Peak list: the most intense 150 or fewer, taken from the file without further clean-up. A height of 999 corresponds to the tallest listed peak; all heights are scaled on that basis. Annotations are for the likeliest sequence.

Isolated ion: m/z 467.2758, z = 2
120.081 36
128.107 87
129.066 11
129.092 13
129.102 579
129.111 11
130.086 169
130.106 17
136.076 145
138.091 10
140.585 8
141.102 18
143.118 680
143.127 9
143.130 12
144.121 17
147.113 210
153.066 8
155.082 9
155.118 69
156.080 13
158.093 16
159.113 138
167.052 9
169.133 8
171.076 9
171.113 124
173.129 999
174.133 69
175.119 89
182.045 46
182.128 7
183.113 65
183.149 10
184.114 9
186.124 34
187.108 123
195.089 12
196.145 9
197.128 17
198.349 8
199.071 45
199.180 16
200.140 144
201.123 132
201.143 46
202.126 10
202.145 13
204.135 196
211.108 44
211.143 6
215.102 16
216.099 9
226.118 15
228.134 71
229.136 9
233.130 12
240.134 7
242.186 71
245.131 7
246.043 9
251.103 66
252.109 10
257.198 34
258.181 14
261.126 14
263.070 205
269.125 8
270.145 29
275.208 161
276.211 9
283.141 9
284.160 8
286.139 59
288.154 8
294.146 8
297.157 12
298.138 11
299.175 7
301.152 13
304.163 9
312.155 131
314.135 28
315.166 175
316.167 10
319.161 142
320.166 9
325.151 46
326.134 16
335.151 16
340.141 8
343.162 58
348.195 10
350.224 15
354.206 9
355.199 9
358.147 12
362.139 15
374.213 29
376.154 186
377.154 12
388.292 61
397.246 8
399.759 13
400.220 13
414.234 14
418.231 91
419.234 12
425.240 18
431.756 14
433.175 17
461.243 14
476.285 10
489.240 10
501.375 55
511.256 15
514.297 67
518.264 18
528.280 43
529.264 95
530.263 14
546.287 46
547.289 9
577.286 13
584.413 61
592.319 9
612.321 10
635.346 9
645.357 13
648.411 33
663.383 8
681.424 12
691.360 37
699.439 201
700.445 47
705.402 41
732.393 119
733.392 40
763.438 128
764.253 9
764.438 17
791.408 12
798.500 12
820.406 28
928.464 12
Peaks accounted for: 143.118 (a2+) | 129.102 (y1-H2O+) | 147.113 (y1+) | 699.439 (y6-CH4SO+) | 376.154 (int DM(ox)L) | 130.086 (y1-NH3+) | 275.208 (y2+) | 763.438 (y6+) | 171.113 (b2+) | 584.413 (y5-CH4SO+) | 388.292 (y3+) | 286.139 (b3+) | 501.375 (y4+) | 700.445 (y6-CH4SO+ isotope) | 257.198 (y2-H2O+) | 648.411 (y5+) | 374.213 (int M(ox)LI) | 433.175 (b4+) | 144.121 (a2+ isotope) | 764.438 (y6+ isotope) | 130.106 (y1-H2O+ isotope) | 362.139 (int VDM(ox)) | 258.181 (y2-NH3+) | 431.756 (y7++) | 399.759 (y7-CH4SO++) | 377.154 (int DM(ox)L isotope) | 489.240 (int DM(ox)LI) | 276.211 (y2+ isotope)
What it could be: {"AVDM(ox)LIKK": "almost certain"}
Formula: C41H76N10O12S
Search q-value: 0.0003
Protein: Glycine reductase complex selenoprotein GrdB2 (grdB-2, Q73KU8)
Position in protein: 189-196
Protein's organism: Treponema denticola
Neutral mass: 932.537 Da
Residues whose order the peaks leave open: none

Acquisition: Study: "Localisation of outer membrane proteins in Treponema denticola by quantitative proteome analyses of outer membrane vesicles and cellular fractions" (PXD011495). Organism(s): Treponema denticola ATCC 35405. Conditions of this sample: strain: ATCC 35405. Protease for the digest: trypsin. Instrument = Q Exactive; fragmentation = HCD.